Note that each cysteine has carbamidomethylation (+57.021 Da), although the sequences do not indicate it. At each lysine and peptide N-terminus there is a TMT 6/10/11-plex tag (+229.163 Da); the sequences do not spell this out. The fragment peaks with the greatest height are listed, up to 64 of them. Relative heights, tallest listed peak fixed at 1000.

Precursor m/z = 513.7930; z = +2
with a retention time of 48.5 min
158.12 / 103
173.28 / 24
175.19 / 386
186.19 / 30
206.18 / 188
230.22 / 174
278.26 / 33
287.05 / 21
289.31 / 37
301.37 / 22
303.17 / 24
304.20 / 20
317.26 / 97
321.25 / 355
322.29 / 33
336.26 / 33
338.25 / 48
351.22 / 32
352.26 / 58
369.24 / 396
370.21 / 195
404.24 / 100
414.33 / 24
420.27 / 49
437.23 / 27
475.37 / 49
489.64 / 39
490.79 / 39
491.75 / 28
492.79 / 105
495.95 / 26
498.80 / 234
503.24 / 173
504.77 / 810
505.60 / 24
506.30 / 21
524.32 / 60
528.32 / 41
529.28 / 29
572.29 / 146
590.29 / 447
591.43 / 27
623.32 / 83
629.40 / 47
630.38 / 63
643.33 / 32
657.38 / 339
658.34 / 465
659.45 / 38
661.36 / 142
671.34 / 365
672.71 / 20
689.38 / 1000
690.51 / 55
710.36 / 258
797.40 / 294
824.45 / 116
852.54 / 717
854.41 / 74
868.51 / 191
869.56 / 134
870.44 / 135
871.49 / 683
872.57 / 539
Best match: SSVSVYR (0.99)
Elemental formula: C42[13C]4H76N11[15N]O14
Explained intensity: 50%
Organism: Paratrimastix pyriformis
Observed mass: 1025.571 Da
Labelled peaks:
158.12 / 103 = y1-NH3
173.28 / 24 = unassigned
175.19 / 386 = y1
186.19 / 30 = unassigned
206.18 / 188 = unassigned
230.22 / 174 = unassigned
278.26 / 33 = unassigned
287.05 / 21 = unassigned
289.31 / 37 = a1
301.37 / 22 = unassigned
303.17 / 24 = unassigned
304.20 / 20 = unassigned
317.26 / 97 = b1
321.25 / 355 = unassigned
322.29 / 33 = unassigned
336.26 / 33 = unassigned
338.25 / 48 = y2
351.22 / 32 = unassigned
352.26 / 58 = unassigned
369.24 / 396 = unassigned
370.21 / 195 = unassigned
404.24 / 100 = b2
414.33 / 24 = unassigned
420.27 / 49 = y3-NH3
437.23 / 27 = y3
475.37 / 49 = a3
489.64 / 39 = unassigned
490.79 / 39 = unassigned
491.75 / 28 = unassigned
492.79 / 105 = unassigned
495.95 / 26 = unassigned
498.80 / 234 = unassigned
503.24 / 173 = b3
504.77 / 810 = prec-H2O++
505.60 / 24 = unassigned
506.30 / 21 = y4-H2O
524.32 / 60 = y4
528.32 / 41 = unassigned
529.28 / 29 = unassigned
572.29 / 146 = b4-H2O
590.29 / 447 = b4
591.43 / 27 = b4 isotope
623.32 / 83 = y5
629.40 / 47 = unassigned
630.38 / 63 = unassigned
643.33 / 32 = unassigned
657.38 / 339 = unassigned
658.34 / 465 = unassigned
659.45 / 38 = unassigned
661.36 / 142 = a5
671.34 / 365 = b5-H2O
672.71 / 20 = unassigned
689.38 / 1000 = b5
690.51 / 55 = b5 isotope
710.36 / 258 = y6
797.40 / 294 = unassigned
824.45 / 116 = a6
852.54 / 717 = b6
854.41 / 74 = unassigned
868.51 / 191 = unassigned
869.56 / 134 = unassigned
870.44 / 135 = unassigned
871.49 / 683 = unassigned
872.57 / 539 = unassigned

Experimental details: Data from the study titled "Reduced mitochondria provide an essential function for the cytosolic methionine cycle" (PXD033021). Sample origin: Paratrimastix pyriformis. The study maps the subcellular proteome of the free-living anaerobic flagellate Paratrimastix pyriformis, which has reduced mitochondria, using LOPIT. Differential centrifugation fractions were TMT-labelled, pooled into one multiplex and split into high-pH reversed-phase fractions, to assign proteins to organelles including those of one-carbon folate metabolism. Sample details: material: cells; tmt channels: differential centrifugation subcellular fractions (LOPIT). The proteins had been digested by trypsin. The measurements used Orbitrap Fusion as the mass spectrometer and CID for fragmentation. Low-resolution MS/MS; allow 0.5 m/z on fragment masses.